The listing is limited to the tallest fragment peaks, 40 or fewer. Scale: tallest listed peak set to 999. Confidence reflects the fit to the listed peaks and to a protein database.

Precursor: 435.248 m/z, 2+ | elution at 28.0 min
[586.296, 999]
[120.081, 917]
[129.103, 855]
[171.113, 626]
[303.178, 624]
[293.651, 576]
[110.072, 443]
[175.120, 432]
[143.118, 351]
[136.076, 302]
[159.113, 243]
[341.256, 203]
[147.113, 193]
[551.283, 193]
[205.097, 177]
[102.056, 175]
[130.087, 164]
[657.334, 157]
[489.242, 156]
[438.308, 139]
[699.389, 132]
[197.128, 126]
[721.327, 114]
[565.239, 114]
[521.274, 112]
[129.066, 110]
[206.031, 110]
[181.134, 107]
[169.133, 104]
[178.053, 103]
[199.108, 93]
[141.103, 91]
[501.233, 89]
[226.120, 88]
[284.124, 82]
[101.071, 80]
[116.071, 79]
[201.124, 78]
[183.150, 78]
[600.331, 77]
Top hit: VAIPADQR
Match probability: 0.98
PTMs: none; Calculated mass: 868.4767 Da; Intensity explained: 40%; Bonds covered: 5 of 7; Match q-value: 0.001; Measured neutral mass: 868.481 Da; Order taken from the database: V1-A2, A5-D6
Interpreted peaks: 101.071 is immonium Q | 143.118 is a2 | 171.113 is b2 | 175.120 is y1 | 284.124 is internal PAD | 293.651 is y5 2+ | 303.178 is y2 | 489.242 is y4 | 586.296 is y5

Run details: enzyme=trypsin. These are HCD spectra acquired on Q Exactive.